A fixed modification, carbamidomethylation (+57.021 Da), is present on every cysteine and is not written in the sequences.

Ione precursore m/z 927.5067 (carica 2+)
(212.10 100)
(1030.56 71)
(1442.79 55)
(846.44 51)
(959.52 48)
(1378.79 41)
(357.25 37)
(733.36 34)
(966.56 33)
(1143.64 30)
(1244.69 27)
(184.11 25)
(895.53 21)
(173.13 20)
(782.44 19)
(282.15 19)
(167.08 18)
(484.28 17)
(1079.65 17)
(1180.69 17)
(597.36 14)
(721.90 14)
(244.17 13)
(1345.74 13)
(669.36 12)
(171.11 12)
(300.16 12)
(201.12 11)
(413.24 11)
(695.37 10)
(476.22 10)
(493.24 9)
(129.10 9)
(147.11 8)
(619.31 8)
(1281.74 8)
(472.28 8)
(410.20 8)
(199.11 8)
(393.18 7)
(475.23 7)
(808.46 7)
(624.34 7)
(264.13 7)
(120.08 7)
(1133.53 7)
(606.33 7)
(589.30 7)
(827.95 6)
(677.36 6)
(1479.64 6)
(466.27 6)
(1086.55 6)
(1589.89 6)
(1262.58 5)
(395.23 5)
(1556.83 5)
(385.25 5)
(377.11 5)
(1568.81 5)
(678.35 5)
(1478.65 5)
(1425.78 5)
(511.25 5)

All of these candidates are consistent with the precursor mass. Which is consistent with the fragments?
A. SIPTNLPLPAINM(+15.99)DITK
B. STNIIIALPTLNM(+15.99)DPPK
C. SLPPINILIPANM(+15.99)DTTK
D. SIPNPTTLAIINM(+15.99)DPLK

Answer: D
Totals of matched b and y ions: 4 for A, 2 for B, 4 for C and 15 for D.

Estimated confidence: 99%
Assignments: y1-H2O at 129.10, y1 at 147.11, int PT-CO at 171.11, a2 at 173.13, int PN-CO at 184.11, int PT at 199.11, b2 at 201.12, int PN at 212.10, int PTT-H2O at 282.15, int PTT at 300.16, y3 at 357.25, int NM(+15.99)D at 377.11, int PNPT at 410.20, int PTTL at 413.24, y4 at 472.28, int PTTLA at 484.28, int PNPTT at 511.25, int PTTLAI at 597.36, y5 at 619.31, int PNPTTL at 624.34, y6-CH4SO at 669.36, y13 2+ at 721.90, y6 at 733.36, y7-CH4SO at 782.44, y7 at 846.44, y8-CH4SO at 895.53, y8 at 959.52, y9-CH4SO at 966.56, y9 at 1030.56, y10-CH4SO at 1079.65, y10 at 1143.64, y11-CH4SO at 1180.69, y11 at 1244.69, y12-CH4SO at 1281.74, y12 at 1345.74, y13-CH4SO at 1378.79, y13 at 1442.79, y14 at 1556.83, y15-CH4SO at 1589.89